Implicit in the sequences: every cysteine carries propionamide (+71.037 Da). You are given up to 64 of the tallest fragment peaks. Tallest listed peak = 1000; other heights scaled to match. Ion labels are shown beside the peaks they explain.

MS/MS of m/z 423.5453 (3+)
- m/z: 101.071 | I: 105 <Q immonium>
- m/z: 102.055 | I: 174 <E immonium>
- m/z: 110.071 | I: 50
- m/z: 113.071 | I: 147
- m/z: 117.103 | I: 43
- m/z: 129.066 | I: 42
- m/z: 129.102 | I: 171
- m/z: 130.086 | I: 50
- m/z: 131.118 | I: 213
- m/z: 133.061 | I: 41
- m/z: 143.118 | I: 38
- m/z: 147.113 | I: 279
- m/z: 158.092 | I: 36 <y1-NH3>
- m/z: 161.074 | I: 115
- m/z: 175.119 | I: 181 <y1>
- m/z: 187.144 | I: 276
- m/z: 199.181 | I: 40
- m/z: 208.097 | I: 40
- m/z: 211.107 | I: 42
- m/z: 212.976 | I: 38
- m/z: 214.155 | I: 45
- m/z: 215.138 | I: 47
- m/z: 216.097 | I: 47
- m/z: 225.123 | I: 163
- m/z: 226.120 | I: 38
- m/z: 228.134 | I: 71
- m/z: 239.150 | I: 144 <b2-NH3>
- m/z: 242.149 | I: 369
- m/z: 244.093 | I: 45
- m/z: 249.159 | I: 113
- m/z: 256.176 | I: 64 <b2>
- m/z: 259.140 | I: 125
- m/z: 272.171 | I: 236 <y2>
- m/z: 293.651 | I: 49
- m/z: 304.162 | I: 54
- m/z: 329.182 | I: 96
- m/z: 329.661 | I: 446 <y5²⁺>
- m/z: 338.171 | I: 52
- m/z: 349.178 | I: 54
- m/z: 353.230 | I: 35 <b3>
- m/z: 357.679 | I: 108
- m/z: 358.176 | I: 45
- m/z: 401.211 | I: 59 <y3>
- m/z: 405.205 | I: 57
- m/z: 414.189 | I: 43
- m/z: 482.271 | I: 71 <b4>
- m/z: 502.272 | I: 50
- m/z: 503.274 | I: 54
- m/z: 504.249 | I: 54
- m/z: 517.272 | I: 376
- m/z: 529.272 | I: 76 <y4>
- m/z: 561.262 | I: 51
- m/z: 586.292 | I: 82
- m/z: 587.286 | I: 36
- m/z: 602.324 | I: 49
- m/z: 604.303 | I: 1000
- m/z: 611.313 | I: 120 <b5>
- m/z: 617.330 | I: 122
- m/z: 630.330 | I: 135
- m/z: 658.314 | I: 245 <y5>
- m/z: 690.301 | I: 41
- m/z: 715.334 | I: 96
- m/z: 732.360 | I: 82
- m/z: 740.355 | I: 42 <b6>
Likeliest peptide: VRPEEEQEPR
Chance of being right: 99%
Modifications: none
Molecular formula: C52H85N17O20
Monoisotopic mass: 1267.6157 Da
Error: -1.3 ppm
Bonds covered: 8 of 9
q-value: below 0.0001
Organism: Bos taurus
Measured neutral mass: 1267.614 Da

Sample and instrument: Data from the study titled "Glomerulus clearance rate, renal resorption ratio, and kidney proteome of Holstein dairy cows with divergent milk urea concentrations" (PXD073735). Sample origin: Bos taurus. The protein sample was treated with trypsin for digestion. The experiment used Q Exactive HF as its mass spectrometer.